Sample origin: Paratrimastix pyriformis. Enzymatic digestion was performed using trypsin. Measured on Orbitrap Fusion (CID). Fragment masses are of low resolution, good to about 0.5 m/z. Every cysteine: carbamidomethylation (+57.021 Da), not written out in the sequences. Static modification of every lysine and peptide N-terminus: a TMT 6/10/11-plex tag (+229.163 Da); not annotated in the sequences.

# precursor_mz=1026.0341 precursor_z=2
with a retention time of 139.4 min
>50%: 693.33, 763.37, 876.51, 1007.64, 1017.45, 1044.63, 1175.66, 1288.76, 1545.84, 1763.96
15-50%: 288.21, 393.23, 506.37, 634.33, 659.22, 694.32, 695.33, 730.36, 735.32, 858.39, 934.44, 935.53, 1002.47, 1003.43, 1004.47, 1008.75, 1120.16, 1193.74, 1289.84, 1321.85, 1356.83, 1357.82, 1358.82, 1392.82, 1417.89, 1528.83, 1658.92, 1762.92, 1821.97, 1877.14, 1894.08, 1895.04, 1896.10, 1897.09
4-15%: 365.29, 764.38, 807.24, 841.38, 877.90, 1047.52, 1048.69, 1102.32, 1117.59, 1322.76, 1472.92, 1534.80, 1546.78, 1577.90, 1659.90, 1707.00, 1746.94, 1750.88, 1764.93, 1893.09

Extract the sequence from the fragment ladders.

Charge 2+ and m/z 1026.0341 put the neutral mass of the precursor at 2050.054 Da.

Beginning at water plus a proton (19.018), read the y ions from the C-terminus:
y? 659.22: +640.20 = a gap (residues unknown)
y? 730.36: +71.14 = A
y? 858.39: +128.03 = Q
y? 1044.63: +186.24 = W
y? 1175.66: +131.03 = M
y? 1288.76: +113.10 = L/I
y? 1417.89: +129.13 = E
y? 1545.84: +127.95 = Q
y? 1658.92: +113.08 = L/I
Interval from the last y ion to the full peptide (MH+): 392.14 = Y with the terminal +229.16

b ladder as read from the N-terminus, with a proton (1.007) as the base:
b1 393.23: +392.22 = Y with the terminal +229.16
b2 506.37: +113.14 = L/I
b3 634.33: +127.96 = Q
b4 763.37: +129.04 = E
b5 876.51: +113.14 = L/I
b6 1007.64: +131.13 = M
b7 1193.74: +186.10 = W
b8 1321.85: +128.11 = Q
b9 1392.82: +70.97 = A
b11 1577.90: +185.08 = perhaps A + N, or G + Q (order unknown)
b12 1707.00: +129.10 = E
b14 1877.14: +170.14 = perhaps A + V, or G + L/I (order unknown)
MH+ - H2O - last b ion: 155.91 = R

Combined: YLQELMWQA(185.08 Da)E(170.14 Da)R. These steps give only the mass of each gap. Mass does not tell L from I, so L stands for either.

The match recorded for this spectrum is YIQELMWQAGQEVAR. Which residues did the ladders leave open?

Gap 185.08 -> GQ (185.080)
Gap 170.14 -> VA (170.106)
Peptide mass: 2050.051 Da (calculated).

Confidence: 99%
Peak identities:
m/z 1007.64: b6
m/z 763.37: b4
m/z 1044.63: y9
m/z 1017.45: prec-18^2
m/z 876.51: b5
m/z 1175.66: y10
m/z 1288.76: y11
m/z 1545.84: y13
m/z 1417.89: y12
m/z 1658.92: y14
m/z 858.39: y8
m/z 393.23: b1
m/z 730.36: y7
m/z 506.37: b2
m/z 634.33: b3
m/z 1321.85: b8
m/z 1193.74: b7
m/z 659.22: y6
m/z 1392.82: b9
m/z 1008.75: b6 M+1
m/z 1528.83: y13-17
m/z 1877.14: b14
m/z 735.32: a4
m/z 1289.84: y11 M+1
m/z 1322.76: b8 M+1
m/z 1546.78: y13 M+1
m/z 1659.90: y14 M+1
m/z 365.29: a1
m/z 1577.90: b11
m/z 1707.00: b12
m/z 764.38: b4 M+1